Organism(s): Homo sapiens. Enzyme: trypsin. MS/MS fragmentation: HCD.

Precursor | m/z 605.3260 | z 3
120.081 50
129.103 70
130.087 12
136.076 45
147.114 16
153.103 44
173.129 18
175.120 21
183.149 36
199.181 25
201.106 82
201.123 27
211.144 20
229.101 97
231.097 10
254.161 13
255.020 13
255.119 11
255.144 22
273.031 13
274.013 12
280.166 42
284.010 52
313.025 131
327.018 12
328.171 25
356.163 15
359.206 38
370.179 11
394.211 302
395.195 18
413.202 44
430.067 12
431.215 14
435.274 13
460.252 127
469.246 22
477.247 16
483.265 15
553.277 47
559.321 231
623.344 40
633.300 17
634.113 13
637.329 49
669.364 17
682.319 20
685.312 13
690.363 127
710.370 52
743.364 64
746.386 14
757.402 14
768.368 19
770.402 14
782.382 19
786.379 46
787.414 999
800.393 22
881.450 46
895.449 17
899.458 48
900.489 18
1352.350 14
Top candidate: ETLSPLC(cam)LIPMVTSPR [secure]
Mods: carbamidomethylation on C7; Formula: C79H136N20O24S2; Theoretical neutral mass: 1812.9478 Da; Error: +4.6 ppm; Explained intensity: 66%; Bond coverage: 8 of 15; Species: Homo sapiens; Neutral mass: 1812.956 Da
Matched peaks:
| m/z | ion |
|---|---|
| 175.120 | y1 |
| 359.206 | y3 |
| 460.252 | y4 |
| 559.321 | y5 |
| 280.166 | y5++ |
| 690.363 | y6 |
| 787.414 | y7 |
| 394.211 | y7++ |
| 231.097 | b2 |
| 431.215 | b4 |
| 254.161 | y2-H2O |
| 255.144 | y2-NH3 |
| 413.202 | b4-H2O |
| 623.344 | b6-H2O |
| 173.129 | LS-CO internal |
| 183.149 | PL-CO internal |
| 201.106 | PM-CO internal |
| 201.123 | LS internal |
| 211.144 | PL internal |
| 229.101 | PM internal |
| 328.171 | PMV internal |